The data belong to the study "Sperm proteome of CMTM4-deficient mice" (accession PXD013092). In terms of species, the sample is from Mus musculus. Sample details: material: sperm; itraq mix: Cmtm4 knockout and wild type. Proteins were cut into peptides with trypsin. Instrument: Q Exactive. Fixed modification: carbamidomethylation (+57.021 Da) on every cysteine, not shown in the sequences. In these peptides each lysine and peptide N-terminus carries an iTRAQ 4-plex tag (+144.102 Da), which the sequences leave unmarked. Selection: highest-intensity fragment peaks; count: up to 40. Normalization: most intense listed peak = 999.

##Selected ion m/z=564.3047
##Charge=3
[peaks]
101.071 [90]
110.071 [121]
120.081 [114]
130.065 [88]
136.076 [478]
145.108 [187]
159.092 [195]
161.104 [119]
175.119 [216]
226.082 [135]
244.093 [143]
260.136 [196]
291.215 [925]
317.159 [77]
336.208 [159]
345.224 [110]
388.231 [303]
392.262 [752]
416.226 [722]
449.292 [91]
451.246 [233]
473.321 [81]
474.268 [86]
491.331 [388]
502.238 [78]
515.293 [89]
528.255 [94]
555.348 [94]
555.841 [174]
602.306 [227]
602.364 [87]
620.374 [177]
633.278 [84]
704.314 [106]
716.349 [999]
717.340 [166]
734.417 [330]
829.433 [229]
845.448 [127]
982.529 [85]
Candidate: DGVWNLQNEVTK - near certain
Modified residues: only the fixed ones; Formula: C69[13C]6H119N19[15N]2O23; Calculated monoisotopic mass: 1689.8930 Da; Share of listed intensity explained: 70%; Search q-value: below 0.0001; Observed mass: 1689.892 Da
Peak identities: immonium Q at 101.071, tag ion at 145.108, immonium W at 159.092, int(NE-H2O) at 226.082, int(NE) at 244.093, b1 at 260.136, y1 at 291.215, b2 at 317.159, a3 at 388.231, y2 at 392.262, b3 at 416.226, y3-H2O at 473.321, y3 at 491.331, b4 at 602.306, y4-H2O at 602.364, y4 at 620.374, b5 at 716.349, y5 at 734.417, b6 at 829.433, y6-NH3 at 845.448